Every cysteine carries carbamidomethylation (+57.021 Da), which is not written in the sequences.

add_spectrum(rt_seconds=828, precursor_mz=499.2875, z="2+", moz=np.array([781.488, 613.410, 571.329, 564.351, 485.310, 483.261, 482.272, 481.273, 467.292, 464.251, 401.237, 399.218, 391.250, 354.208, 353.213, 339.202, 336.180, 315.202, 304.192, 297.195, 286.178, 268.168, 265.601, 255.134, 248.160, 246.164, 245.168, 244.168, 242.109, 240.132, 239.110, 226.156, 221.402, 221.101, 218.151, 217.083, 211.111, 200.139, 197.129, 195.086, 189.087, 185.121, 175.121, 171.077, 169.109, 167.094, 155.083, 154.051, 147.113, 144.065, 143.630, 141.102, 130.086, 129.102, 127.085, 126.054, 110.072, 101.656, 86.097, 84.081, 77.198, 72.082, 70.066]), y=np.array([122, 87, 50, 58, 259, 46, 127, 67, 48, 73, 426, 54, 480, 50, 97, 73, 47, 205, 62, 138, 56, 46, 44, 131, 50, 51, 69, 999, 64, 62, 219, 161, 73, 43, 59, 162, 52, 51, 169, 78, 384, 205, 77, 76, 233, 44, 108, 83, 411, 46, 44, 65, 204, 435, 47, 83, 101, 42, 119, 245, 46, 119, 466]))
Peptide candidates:
  SEPAKPAVAK: 99%
Modifications: none
Calculated mass: 996.5604 Da
Precursor error: +0.1 ppm
Intensity explained: 41%
Species: Streptococcus pneumoniae
Measured neutral mass: 996.560 Da
Peak labels: 70.07 imm(P), 72.08 imm(V), 84.08 imm(K-NH3), 129.10 y1-H2O, 130.09 y1-NH3, 147.11 y1, 189.09 a2, 200.14 y2-H2O, 217.08 b2, 218.15 y2, 268.17 int PAV, 297.20 int PAK, 339.20 int PAVA, 391.25 y8++, 485.31 y5, 564.35 int PAKPAV, 613.41 y6

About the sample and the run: The study's record names Streptococcus pneumoniae TIGR4 and Streptococcus pneumoniae D39. Experimental condition: strain: TIGR4; genotype: wild type; material: cell lysate; extract: size-exclusion fractions 4-5, >10 kDa, SDS-PAGE band. The digesting enzyme was trypsin. Acquisition was done on Q Exactive HF.